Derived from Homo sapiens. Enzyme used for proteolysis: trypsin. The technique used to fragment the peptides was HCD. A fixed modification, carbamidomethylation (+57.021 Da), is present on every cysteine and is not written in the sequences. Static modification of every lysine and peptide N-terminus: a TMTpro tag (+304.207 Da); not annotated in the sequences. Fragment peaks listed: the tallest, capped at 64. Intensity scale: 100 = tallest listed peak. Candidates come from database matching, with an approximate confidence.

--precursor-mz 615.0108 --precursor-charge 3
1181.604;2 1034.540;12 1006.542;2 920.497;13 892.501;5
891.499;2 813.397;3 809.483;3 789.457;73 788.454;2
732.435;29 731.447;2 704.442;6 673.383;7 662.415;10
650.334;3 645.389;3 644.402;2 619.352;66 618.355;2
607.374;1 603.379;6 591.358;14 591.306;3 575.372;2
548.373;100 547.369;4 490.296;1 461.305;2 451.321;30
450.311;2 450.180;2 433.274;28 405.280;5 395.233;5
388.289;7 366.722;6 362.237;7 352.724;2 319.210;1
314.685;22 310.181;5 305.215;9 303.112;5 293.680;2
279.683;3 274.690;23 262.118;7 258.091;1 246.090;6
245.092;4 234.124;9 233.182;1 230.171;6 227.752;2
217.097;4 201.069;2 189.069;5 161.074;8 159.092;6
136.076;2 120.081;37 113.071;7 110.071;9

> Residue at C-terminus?
Residue: lysine (K).

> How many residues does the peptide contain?
Residues: 11.

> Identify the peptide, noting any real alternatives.
GAWLGMNFNPK
Probability correct: 99%
Other possibilities: n/a

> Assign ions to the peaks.
548.373 is y2, 789.457 is b5, 619.352 is b3, 120.081 is immonium F, 451.321 is y1, 732.435 is b4, 433.274 is b2, 274.690 is y2(2+), 591.358 is a3, 920.497 is b6, 1034.540 is b7, 662.415 is y3, 305.215 is tag ion, 234.124 is internal-NF-CO, 161.074 is internal-GM-CO, 262.118 is internal-NF, 362.237 is b1, 704.442 is a4, 159.092 is immonium W, 246.090 is internal-MN, 189.069 is internal-GM, 892.501 is a6, 303.112 is internal-GMN, 405.280 is a2, 809.483 is y4, 645.389 is y3-NH3, 1006.542 is a7, 644.402 is y3-H2O, 450.180 is internal-GMNF, 1181.604 is b8

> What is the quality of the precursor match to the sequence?
The m/z should be 615.0109 in theory, so the error is -0.1 ppm.

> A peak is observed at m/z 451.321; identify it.
m/z 451.321 is due to y1, that is, the last residue (K), charge 1+.

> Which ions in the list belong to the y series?
y1, y2, y3 and y4.

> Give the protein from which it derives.
C-type mannose receptor 2 (MRC2, Q9UBG0), residues 1327 to 1337.